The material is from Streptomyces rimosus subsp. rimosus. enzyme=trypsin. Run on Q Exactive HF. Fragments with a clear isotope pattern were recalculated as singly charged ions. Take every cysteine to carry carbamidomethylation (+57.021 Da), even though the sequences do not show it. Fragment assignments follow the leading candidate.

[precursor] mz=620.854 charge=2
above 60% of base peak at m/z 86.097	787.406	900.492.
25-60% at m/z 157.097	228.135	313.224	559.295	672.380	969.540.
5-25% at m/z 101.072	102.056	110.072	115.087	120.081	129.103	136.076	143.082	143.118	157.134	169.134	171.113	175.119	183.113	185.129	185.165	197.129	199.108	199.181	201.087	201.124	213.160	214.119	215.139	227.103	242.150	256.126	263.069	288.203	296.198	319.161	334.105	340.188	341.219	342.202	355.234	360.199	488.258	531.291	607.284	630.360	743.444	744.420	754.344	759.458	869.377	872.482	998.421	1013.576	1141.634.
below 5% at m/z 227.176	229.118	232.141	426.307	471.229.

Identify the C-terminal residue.
Arginine, R.

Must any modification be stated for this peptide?
No.

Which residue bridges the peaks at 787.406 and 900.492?
The interval measures 113.086 and matches leucine or isoleucine (L/I), residue mass 113.084.

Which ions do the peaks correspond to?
{"y1+": 175.12, "y2+": 232.14, "y4+": 360.20, "y5+": 488.26, "y6+": 559.30, "y7+": 672.38, "y8+": 787.41, "y9+": 900.49, "y10+": 1013.58, "y12+": 1141.63, "b2+": 157.10, "b3+": 228.14, "b4+": 341.22, "y5-NH3+": 471.23, "a2+": 129.10, "a4+": 313.22, "internal-AL-CO": 157.13, "internal-AL": 185.13, "internal-LI-CO": 199.18, "internal-ID-CO": 201.12, "internal-LI": 227.18, "internal-ID": 229.12, "internal-GAL": 242.15, "internal-LID": 342.20, "internal-GALI": 355.23, "Imm-L/I": 86.10, "Imm-Q": 101.07}

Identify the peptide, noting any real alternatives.
VGALIDIAQGAGR
Chance of being right: 99%